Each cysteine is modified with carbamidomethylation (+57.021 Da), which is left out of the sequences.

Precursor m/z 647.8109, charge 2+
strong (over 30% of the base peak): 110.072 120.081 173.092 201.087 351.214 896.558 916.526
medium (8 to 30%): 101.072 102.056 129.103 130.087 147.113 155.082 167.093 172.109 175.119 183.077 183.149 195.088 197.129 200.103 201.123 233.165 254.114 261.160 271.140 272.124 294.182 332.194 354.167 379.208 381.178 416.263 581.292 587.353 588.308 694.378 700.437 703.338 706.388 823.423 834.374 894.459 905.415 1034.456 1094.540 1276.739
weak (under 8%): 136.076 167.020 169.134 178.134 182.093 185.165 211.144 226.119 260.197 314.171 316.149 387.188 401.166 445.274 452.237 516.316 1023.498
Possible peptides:
  AEAEAEIEASFK | very high, 99%
Molecular formula: C56H87N13O22
Calculated mass: 1293.6089 Da
Precursor mass error: -1.2 ppm
Share of listed intensity explained: 33%
Cleavages seen: 8 of 11
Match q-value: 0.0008
From protein: Inorganic pyrophosphatase (ppa, A0ABY3Z654)
Protein positions: 144-155
Neutral mass: 1293.607 Da
Annotation: 102.06 = immonium E; 120.08 = immonium F; 129.10 = y1-H2O+; 130.09 = y1-NH3+; 147.11 = y1+; 173.09 = a2+; 183.08 = b2-H2O+; 201.09 = b2+; 254.11 = b3-H2O+; 272.12 = b3+; 294.18 = y2+; 314.17 = internal-AEI; 401.17 = b4+; 581.29 = y5+; 694.38 = y6+; 823.42 = y7+; 894.46 = y8+; 1023.50 = y9+; 1094.54 = y10+

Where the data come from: Source organism: Streptomyces rimosus subsp. rimosus. Experimental condition: material: cells. Protein cleavage by trypsin. The measurements were made on Q Exactive HF. The software merged each recognised isotope cluster into one peak at charge 1.